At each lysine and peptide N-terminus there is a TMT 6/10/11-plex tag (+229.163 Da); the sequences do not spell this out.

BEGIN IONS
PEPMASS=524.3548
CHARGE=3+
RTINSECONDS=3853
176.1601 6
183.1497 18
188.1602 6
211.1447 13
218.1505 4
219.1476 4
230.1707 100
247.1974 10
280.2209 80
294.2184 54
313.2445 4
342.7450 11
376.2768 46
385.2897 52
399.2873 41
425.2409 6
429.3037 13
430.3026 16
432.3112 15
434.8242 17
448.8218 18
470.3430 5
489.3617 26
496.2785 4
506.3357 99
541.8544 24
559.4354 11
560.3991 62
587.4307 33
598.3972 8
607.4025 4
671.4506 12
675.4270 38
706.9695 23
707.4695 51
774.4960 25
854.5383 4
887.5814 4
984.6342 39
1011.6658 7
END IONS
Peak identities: 376.2768 y1+ +K, 489.3617 y2+ +L, 560.3991 y3+ +A, 675.4270 y4+ +D, 774.4960 y5+ +V, 887.5814 y6+ +I, 984.6342 y7+ +P, 587.4307 b1+ +K, 294.2184 b1++, 342.7450 b2++ +P, 399.2873 b3++ +I, 448.8218 b4++ +V, 1011.6658 b5+ +D, 506.3357 b5++, 541.8544 b6++ +A, 598.3972 b7++ +L, 559.4354 a1+, 183.1497 internal PI-CO, 211.1447 internal PI, 425.2409 internal PIVD, 496.2785 internal PIVDA, 230.1707 tag ion
Likeliest peptide: KPIVDALK, near certain
Monoisotopic mass: 1570.0426 Da
Error: -0.0 ppm
Matched intensity: 68%
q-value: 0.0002
Residues the ladder does not order: none

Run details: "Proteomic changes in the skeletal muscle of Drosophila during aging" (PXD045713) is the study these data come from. Sampled organism(s): Drosophila melanogaster. Sample details: run type: fraction series; strain: w1118; material: thorax (skeletal muscle), male; mixed conditions: age 1 week and 8 weeks; fraction: 9. For digestion, trypsin was used. Tandem mass spectra were obtained on Orbitrap Fusion by means of HCD fragmentation.